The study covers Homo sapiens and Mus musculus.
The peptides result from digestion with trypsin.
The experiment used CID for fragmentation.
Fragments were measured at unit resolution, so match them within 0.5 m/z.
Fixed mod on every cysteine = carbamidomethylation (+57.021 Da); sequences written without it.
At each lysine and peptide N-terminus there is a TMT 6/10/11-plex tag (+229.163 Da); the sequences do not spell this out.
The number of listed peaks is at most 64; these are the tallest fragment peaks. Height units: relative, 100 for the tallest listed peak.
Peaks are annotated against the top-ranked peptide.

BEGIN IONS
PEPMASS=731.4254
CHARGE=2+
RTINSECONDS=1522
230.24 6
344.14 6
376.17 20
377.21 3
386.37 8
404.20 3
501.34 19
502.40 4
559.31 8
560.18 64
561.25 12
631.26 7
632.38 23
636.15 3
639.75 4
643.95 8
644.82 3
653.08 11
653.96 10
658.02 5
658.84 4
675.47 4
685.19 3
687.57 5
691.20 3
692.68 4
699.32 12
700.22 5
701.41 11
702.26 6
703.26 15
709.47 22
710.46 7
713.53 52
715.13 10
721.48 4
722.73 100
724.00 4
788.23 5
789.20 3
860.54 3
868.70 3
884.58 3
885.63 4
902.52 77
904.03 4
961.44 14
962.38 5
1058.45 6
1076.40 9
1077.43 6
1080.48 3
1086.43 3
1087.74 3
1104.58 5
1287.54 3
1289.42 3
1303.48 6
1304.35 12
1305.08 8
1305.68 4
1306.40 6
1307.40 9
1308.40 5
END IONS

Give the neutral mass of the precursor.
Result 1460.836 Da; calc: (m/z − 1.00728) × 2.

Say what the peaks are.
- y1 +K, 376.17
- y3 +LA, 560.18
- y4 +D, 675.47
- y6 +AN, 860.54
- y7 +T, 961.44
- y8 +D, 1076.40
- b2 +RD, 501.34
- b6, 902.52
- b8 +LA, 1086.43
- b1 or y5-H2O²⁺, 386.37
- precursor-H2O²⁺, 722.73
- y1 13C, 377.21
- b2 13C, 502.40
- y3 13C, 561.25
- y7 13C, 962.38
- y8 13C, 1077.43

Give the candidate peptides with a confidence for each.
RDTANDLAK, probability 99%

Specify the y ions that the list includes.
y1, y3, y4, y6, y7 and y8.

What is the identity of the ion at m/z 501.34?
The ion observed at m/z 501.34 is b2. It represents the first 2 residues (RD), charge 1+.

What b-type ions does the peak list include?
b2, b6 and b8.

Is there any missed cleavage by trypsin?
1 in total, after R1.